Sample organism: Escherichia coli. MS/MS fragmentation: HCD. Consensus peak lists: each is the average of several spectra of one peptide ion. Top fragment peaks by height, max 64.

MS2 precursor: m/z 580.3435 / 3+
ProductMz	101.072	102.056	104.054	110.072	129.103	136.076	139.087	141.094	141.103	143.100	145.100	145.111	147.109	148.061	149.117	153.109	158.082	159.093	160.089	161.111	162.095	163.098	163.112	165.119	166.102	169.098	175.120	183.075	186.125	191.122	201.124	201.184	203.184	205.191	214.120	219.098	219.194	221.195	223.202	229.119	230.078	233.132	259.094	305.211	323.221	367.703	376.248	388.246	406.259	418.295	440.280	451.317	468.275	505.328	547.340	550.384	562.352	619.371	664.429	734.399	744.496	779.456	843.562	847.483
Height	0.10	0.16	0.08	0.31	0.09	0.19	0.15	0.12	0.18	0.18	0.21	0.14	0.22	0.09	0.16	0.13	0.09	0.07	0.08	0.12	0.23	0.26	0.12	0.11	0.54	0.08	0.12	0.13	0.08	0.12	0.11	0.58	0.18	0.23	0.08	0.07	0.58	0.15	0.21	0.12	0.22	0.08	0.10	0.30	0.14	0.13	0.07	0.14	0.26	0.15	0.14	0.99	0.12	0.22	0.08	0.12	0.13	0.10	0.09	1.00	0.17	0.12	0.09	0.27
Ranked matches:
1. [iTRAQ8plex]-TVNDILDNVK[iTRAQ8plex] - 99%
PTMs: an iTRAQ 8-plex tag on the N-terminus and an iTRAQ 8-plex tag on K10
Elemental formula: C62[13C]14H131N19[15N]2O24
Monoisotopic mass: 1738.0086 Da
Cleavages seen: 9 of 9
Labelled peaks:
y1	451.317
y2	550.384
y3	664.429
y4	779.456
b1	406.259
b2	505.328
b3	619.371
b4	734.399
b5	847.483
cleaved tag	305.211